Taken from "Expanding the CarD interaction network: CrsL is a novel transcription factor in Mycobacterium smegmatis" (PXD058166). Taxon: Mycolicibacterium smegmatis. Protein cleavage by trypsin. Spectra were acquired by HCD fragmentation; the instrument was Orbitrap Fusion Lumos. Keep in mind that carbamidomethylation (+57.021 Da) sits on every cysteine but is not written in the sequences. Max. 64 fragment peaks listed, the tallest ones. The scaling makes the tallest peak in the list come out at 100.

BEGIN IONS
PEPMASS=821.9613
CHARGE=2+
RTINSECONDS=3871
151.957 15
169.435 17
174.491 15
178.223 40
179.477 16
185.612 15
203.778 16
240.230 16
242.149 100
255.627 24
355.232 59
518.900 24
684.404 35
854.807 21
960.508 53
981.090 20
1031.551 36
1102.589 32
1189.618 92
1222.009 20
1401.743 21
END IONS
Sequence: LQLVSAAFEPLLGER
Confidence: 99%
Next best: n/a
Formula: C75H123N19O22; Precursor error: -0.6 ppm; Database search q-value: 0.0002; Protein's organism: Mycolicibacterium smegmatis; Measured neutral mass: 1641.908 Da; Order not shown by the fragments: L1-Q2, F8-E9, P10-R15
What each peak is: y6 at 684.40, y8 at 960.51, y9 at 1031.55, y10 at 1102.59, y11 at 1189.62, b2 at 242.15, b3 at 355.23